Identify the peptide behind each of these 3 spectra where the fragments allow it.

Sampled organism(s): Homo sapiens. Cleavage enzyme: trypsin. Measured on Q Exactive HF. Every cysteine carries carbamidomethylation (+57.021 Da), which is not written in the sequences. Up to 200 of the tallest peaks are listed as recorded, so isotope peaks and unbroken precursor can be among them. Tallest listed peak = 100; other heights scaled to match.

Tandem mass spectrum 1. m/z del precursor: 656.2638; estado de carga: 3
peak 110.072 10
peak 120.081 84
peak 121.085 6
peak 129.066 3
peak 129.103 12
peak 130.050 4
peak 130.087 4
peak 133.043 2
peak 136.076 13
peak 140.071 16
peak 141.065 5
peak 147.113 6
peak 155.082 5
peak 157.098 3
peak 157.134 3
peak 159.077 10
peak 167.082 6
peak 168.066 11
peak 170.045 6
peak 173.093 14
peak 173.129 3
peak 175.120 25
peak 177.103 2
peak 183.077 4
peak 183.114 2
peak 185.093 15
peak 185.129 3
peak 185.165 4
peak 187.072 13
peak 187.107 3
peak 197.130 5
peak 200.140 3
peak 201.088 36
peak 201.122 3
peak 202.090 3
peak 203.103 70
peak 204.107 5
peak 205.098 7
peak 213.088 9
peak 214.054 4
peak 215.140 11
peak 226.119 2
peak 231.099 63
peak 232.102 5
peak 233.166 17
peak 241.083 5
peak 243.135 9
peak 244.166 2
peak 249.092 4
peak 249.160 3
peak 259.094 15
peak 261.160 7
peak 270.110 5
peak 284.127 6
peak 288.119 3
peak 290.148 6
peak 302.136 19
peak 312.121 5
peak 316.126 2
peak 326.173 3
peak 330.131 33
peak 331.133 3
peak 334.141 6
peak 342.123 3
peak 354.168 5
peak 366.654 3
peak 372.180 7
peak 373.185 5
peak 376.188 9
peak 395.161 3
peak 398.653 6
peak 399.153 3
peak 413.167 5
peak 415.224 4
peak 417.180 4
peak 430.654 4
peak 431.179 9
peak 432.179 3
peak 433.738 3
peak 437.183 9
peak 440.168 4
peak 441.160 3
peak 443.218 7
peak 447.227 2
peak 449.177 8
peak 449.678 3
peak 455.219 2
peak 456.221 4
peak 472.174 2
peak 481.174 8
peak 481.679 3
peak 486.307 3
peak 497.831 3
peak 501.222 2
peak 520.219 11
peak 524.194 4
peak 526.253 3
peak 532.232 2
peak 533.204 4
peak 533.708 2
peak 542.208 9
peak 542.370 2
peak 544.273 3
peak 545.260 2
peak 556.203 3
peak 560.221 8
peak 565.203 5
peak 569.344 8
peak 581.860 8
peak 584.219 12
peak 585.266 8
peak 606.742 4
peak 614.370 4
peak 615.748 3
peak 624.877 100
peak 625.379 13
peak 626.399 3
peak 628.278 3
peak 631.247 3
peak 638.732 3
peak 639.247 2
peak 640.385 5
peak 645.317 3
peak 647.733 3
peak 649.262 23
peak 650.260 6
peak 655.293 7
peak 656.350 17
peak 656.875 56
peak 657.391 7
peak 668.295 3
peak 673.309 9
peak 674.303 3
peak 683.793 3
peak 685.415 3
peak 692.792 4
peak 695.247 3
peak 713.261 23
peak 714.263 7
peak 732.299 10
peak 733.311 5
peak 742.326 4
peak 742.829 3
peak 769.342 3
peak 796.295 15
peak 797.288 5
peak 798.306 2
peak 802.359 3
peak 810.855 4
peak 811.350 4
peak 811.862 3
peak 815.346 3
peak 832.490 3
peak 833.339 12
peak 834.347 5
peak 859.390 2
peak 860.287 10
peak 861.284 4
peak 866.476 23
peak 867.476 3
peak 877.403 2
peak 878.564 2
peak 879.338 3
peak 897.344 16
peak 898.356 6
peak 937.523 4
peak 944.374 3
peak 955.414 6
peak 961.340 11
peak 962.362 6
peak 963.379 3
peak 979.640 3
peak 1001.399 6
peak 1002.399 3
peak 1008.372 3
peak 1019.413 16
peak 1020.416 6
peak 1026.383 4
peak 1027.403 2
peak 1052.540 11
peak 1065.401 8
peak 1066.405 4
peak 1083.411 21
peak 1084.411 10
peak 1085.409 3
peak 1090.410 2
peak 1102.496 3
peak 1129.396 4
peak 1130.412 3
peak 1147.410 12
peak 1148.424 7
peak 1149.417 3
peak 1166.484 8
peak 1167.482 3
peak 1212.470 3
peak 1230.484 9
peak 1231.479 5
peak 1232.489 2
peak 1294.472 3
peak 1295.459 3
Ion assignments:
120.081 imm F
121.085 imm F M+1
175.120 y1
203.103 a2
204.107 a2 M+1
213.088 b2-H2O
231.099 b2
232.102 b2 M+1
270.110 internal GET-H2O
284.127 b3-H2O
288.119 internal GET
290.148 y2
302.136 b3
312.121 internal EAE-H2O
330.131 internal EAE
331.133 internal EAE M+1
334.141 internal FGE
354.168 internal EEL-H2O
372.180 internal EEL
398.653 y6-CH4SO++
399.153 y6-CH4SO++ M+1
413.167 b4-H2O
430.654 y6++
431.179 b4
432.179 b4 M+1
443.218 internal AEEL
447.227 internal ELFG
449.177 y7-CH4SO++
449.678 y7-CH4SO++ M+1
472.174 y7-H2O++
481.174 y7++
481.679 y7++ M+1
542.208 b5-H2O
560.221 b5
565.203 y9-H2O++
584.219 y4
638.732 y10-H2O++
673.309 b6
695.247 y5-H2O
713.261 y5
714.263 y5 M+1
796.295 y6-CH4SO
802.359 b7-H2O
859.390 b8-H2O
877.403 b8
897.344 y7-CH4SO
961.340 y7
1083.411 y9-CH4SO
1084.411 y9-CH4SO M+1
1085.409 y9-CH4SO M+2
1129.396 y9-H2O
1147.410 y9
1230.484 y10-CH4SO
1231.479 y10-CH4SO M+1
1232.489 y10-CH4SO M+2
1294.472 y10
Top candidate: TEAEELFGETM[+15.9949]EMM[+31.9898]DR
Chance of being right: 50%
Next best: TEAEELFGETM[+15.9949]EM[+31.9898]MDR, 40%

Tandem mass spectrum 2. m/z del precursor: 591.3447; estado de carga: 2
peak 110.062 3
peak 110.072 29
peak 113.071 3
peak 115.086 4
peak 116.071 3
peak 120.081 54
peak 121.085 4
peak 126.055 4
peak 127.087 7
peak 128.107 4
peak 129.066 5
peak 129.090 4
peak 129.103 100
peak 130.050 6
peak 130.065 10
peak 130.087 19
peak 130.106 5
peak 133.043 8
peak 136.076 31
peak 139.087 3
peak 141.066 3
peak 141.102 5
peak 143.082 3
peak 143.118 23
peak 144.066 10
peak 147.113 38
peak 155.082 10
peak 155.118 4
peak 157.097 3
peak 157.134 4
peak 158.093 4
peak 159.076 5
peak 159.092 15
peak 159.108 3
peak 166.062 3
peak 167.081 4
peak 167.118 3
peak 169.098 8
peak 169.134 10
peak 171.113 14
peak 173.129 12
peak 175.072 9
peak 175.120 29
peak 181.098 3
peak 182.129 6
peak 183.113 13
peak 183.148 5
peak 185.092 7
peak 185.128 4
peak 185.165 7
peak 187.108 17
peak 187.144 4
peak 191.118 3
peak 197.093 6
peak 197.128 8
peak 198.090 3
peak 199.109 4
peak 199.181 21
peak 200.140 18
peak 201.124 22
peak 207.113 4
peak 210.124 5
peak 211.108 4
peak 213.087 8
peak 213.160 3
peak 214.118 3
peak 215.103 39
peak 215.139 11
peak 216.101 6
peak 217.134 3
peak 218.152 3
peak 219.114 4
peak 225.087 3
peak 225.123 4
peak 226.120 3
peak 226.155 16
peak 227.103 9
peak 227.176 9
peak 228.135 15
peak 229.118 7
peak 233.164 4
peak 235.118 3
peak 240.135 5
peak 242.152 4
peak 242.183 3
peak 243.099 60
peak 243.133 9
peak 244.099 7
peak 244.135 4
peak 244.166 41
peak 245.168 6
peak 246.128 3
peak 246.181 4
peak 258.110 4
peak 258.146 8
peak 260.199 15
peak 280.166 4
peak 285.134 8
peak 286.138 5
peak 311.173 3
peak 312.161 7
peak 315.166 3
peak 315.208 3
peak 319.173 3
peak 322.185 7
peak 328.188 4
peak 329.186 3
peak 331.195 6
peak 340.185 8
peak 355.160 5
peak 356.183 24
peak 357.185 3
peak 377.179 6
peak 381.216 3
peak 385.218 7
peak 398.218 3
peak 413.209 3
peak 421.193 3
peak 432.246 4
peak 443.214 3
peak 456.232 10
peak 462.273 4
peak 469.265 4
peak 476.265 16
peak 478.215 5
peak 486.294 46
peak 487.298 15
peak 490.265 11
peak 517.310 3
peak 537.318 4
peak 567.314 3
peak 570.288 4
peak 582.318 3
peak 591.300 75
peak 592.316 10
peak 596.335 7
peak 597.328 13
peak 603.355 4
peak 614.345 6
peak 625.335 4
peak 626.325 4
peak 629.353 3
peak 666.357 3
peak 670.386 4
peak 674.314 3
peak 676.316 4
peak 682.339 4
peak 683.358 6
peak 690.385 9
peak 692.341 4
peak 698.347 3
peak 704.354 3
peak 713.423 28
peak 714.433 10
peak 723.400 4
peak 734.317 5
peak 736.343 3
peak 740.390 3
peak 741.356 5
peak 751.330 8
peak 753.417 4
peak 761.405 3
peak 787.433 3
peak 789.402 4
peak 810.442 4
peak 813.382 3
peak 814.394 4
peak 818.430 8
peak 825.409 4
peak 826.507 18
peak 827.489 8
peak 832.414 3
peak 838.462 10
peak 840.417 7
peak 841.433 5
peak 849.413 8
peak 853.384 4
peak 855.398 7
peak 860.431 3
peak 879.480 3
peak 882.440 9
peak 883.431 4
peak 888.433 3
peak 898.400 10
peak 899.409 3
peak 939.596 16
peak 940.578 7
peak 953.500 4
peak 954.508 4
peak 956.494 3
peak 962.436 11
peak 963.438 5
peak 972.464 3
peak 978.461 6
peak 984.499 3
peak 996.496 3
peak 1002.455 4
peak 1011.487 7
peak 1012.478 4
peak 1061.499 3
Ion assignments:
129.103 y1-H2O
130.087 y1-NH3
147.113 y1
215.103 a2
225.087 b2-H2O
243.099 b2
260.199 y2
328.188 a3
355.160 internal QPE
356.183 b3
357.185 b3 M+1
469.265 b4
486.294 y4
487.298 y4 M+1
597.328 y5-NH3
713.423 y6
826.507 y7
939.596 y8
Top candidate: [+42.0106]-AELIVQPELK
Chance of being right: 85%

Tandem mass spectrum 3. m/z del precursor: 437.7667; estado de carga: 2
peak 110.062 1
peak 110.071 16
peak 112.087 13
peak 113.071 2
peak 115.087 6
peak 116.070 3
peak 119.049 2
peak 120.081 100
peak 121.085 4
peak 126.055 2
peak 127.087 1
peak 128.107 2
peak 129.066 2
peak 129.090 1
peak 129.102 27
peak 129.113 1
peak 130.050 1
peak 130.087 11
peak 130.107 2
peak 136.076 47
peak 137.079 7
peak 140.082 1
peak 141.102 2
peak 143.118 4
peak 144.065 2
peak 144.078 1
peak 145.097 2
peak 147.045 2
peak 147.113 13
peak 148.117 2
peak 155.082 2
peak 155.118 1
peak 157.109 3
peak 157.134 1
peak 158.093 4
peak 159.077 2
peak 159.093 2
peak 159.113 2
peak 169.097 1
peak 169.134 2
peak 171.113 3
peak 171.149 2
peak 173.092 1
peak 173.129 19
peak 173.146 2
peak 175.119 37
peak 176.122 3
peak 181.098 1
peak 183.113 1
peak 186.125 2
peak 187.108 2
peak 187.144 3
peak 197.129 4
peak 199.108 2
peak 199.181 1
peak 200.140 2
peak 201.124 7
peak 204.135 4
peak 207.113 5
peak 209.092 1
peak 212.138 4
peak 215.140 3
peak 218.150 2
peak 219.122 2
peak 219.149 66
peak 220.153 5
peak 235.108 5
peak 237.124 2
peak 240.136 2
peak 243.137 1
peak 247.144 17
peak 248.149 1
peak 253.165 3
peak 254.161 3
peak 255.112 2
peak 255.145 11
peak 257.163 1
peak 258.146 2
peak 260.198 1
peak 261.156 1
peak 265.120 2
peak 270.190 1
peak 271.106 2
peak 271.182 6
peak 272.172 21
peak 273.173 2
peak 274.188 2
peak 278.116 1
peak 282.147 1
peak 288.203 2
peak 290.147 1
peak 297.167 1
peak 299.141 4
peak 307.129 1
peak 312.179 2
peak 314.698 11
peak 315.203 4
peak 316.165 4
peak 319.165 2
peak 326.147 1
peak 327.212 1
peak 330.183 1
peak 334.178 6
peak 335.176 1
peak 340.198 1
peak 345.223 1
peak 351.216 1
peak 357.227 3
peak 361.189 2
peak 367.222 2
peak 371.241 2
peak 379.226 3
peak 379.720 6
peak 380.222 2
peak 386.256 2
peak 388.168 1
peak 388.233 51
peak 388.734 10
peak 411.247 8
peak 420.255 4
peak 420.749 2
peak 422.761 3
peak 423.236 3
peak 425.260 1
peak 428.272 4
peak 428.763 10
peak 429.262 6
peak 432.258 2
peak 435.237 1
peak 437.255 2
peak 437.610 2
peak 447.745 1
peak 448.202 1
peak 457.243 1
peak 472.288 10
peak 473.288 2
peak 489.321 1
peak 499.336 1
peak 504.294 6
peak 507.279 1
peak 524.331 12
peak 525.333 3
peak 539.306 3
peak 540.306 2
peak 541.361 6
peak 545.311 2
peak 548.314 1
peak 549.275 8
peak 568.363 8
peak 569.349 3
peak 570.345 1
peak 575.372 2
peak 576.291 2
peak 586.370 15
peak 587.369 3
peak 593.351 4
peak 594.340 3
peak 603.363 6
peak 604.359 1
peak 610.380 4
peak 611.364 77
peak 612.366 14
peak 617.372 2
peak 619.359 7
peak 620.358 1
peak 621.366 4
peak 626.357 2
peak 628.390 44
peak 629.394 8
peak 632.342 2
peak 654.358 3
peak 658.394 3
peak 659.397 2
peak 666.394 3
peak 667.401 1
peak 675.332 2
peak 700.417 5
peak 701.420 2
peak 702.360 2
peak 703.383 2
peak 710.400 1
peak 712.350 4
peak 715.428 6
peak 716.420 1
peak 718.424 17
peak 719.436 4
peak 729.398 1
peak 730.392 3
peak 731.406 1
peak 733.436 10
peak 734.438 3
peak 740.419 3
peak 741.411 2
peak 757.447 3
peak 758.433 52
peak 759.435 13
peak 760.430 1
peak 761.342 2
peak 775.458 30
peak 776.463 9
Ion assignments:
112.087 imm R-NH3
120.081 imm F
121.085 imm F M+1
129.113 imm R
157.109 y1-H2O
158.093 y1-NH3
173.129 internal SI-CO
175.119 y1
176.122 y1 M+1
183.113 internal SI-H2O
201.124 internal SI
207.113 internal FS-CO
219.149 a2
220.153 a2 M+1
235.108 internal FS
247.144 b2
248.149 b2 M+1
254.161 y2-H2O
255.145 y2-NH3
271.182 y4++
272.172 y2
273.173 y2 M+1
314.698 y5++
315.203 y5++ M+1
316.165 b3-H2O
334.178 b3
357.227 internal SIR
379.226 y6-H2O++
379.720 y6-NH3++
380.222 y6-NH3++ M+1
388.233 y6++
388.734 y6++ M+1
411.247 y3-NH3
428.272 y3
428.763 p-H2O++
429.262 p-H2O++ M+1
504.294 internal FSIR
524.331 y4-NH3
525.333 y4-NH3 M+1
541.361 y4
575.372 a5
603.363 b5
610.380 y5-H2O
611.364 y5-NH3
612.366 y5-NH3 M+1
628.390 y5
629.394 y5 M+1
700.417 b6
701.420 b6 M+1
757.447 y6-H2O
758.433 y6-NH3
759.435 y6-NH3 M+1
775.458 y6
776.463 y6 M+1
Top candidate: VFSIRPR
Chance of being right: 99%